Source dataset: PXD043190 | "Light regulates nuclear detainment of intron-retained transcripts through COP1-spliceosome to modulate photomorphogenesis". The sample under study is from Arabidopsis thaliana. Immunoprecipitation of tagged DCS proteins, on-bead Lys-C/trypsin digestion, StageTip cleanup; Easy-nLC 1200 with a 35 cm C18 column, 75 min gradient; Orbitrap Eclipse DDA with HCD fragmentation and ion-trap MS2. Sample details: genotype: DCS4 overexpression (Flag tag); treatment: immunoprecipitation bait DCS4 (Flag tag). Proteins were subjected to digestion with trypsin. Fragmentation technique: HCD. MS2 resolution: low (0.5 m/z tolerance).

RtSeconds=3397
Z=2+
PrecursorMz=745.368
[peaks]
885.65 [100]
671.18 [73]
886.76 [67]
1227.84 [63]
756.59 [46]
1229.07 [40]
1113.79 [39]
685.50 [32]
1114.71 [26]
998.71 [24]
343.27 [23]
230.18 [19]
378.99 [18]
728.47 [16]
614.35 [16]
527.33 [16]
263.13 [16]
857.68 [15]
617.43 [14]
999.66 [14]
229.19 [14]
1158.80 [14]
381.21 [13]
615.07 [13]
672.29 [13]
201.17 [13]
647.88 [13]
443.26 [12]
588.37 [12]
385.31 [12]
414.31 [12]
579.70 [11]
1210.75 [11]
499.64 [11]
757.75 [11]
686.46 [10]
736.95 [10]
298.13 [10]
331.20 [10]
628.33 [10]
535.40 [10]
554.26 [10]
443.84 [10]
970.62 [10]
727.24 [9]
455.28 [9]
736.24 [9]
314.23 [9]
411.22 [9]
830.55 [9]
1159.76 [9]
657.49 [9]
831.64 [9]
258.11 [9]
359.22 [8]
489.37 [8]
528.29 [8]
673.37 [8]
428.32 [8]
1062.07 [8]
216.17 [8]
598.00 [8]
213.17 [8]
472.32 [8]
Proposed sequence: RAGELSAAEIDNLM (99%)
Monoisotopic mass: 1488.7242 Da
Intensity explained: 52%
Observed mass: 1488.721 Da
Cleavage: one end was not made by the enzyme
Residues whose order the peaks leave open: R1-E4
Marked peaks:
  263.13 y2
  414.31 b4
  527.33 b5
  588.37 y5-NH3
  614.35 b6
  671.18 b13++
  685.50 b7
  686.46 b7 M+1
  756.59 b8
  757.75 b8 M+1
  885.65 b9
  886.76 b9 M+1
  998.71 b10
  999.66 b10 M+1
  1113.79 b11
  1114.71 b11 M+1
  1210.75 b12-NH3
  1227.84 b12